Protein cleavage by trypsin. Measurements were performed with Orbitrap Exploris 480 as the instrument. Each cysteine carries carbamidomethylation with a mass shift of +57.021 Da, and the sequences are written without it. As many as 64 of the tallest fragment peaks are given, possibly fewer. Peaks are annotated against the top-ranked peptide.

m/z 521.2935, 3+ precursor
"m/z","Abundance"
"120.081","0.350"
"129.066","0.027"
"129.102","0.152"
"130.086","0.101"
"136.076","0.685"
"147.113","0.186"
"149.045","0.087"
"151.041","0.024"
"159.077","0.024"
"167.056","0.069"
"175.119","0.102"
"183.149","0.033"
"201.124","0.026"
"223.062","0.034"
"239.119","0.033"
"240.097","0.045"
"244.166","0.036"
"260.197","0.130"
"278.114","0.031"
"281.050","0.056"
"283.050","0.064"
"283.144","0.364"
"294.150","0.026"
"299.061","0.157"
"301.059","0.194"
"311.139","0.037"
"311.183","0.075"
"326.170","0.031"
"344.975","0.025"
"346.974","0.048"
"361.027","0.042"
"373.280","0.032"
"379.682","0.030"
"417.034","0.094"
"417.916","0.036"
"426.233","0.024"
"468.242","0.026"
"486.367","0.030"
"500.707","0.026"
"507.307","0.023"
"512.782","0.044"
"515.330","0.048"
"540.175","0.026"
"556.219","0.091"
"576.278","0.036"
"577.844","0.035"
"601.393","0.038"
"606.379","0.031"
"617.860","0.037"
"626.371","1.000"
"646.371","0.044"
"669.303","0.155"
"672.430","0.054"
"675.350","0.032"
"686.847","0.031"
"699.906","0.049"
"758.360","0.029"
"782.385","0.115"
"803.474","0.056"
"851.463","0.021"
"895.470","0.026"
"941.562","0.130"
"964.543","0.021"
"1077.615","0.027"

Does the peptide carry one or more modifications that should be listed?
No.

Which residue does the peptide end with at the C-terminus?
That is arginine (R).

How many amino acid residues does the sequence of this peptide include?
Its length is 13 residues.

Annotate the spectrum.
immonium F = 120.081; immonium Y = 136.076; y1 = 175.119; a2 = 283.144; b2 = 311.139; int(PGR) = 311.183; y11 3+ = 417.916; int(PGRPV) = 507.307; y4 = 515.330; y10 2+ = 577.844; y11-NH3 2+ = 617.860; y11 2+ = 626.371; y5 = 646.371; y12 2+ = 699.906; y8 = 941.562

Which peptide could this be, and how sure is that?
YFPGRPVVMNLLR, probability 99%